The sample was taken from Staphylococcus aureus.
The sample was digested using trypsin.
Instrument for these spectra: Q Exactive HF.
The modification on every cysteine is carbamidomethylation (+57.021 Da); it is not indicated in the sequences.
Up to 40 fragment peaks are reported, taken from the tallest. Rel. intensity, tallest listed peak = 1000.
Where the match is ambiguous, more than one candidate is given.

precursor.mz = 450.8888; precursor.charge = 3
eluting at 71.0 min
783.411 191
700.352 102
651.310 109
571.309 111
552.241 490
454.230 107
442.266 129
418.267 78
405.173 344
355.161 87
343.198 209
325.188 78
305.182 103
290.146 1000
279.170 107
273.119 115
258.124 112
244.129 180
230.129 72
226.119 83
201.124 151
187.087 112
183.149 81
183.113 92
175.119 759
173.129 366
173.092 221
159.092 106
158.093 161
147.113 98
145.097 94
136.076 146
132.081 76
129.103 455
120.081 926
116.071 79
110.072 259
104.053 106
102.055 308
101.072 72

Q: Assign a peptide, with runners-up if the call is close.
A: KDVVEEVFDDR, probability 0.99

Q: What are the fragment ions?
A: imm. E at 102.055, imm. F at 120.081, y1-NH3 at 158.093, y1 at 175.119, b2-H2O at 226.119, b2 at 244.129, y2-NH3 at 273.119, y2 at 290.146, b3-H2O at 325.188, b3 at 343.198, y3 at 405.173, b4 at 442.266, y4 at 552.241, b5 at 571.309, y5 at 651.310, b6 at 700.352

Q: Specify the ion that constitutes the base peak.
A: The ion y2 gives the peak at m/z 290.146; it corresponds to the last 2 residues (DR), charge 1+.